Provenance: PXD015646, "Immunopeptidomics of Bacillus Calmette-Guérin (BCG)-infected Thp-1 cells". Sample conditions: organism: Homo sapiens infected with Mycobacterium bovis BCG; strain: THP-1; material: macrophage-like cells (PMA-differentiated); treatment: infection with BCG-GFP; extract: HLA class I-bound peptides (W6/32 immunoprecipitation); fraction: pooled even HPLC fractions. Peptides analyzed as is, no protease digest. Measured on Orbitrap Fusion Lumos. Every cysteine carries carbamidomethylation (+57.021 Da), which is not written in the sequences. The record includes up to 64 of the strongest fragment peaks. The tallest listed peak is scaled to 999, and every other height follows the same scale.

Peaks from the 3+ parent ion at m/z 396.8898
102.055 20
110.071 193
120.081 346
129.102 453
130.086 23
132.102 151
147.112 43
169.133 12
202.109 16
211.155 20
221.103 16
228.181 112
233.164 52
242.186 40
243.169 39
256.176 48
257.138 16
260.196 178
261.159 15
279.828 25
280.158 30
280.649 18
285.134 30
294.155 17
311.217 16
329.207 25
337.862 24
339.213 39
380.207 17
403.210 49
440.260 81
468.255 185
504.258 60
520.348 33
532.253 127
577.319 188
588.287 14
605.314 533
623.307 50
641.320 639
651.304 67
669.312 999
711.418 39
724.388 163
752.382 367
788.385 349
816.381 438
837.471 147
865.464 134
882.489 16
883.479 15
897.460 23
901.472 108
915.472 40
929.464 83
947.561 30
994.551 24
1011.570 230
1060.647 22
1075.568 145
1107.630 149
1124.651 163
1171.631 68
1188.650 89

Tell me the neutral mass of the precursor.
Using (m/z − 1.00728) × 3, the mass is 1187.648 Da.

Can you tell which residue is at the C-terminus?
Leucine or isoleucine, i.e. L/I.

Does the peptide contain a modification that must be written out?
Yes. Modification list: oxidation on M3.

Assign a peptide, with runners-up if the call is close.
RVM[+15.9949]EHFIKL
Estimated confidence: almost certain

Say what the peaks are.
102.055 = E immonium | 110.071 = H immonium | 132.102 = y1 | 202.109 = b3 2+ | 228.181 = a2 | 242.186 = y2-H2O | 243.169 = y2-NH3 | 256.176 = b2 | 260.196 = y2 | 329.207 = y5 2+ | 339.213 = b3-CH4SO | 403.210 = b3 | 468.255 = b4-CH4SO | 504.258 = a4 | 520.348 = y4 | 532.253 = b4 | 605.314 = b5-CH4SO | 641.320 = a5 | 651.304 = b5-H2O | 669.312 = b5 | 752.382 = b6-CH4SO | 788.385 = a6 | 816.381 = b6 | 865.464 = b7-CH4SO | 901.472 = a7 | 915.472 = y7-H2O | 929.464 = b7 | 1188.650 = parent

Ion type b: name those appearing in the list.
b2, b3, b4, b5, b6 and b7.

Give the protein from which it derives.
Endoplasmic reticulum chaperone BiP (HSPA5, P11021, Homo sapiens), residues 261 to 269.

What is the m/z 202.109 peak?
Peak at m/z 202.109, assigned b3 2+: the first 3 residues (RVM), charge 2+.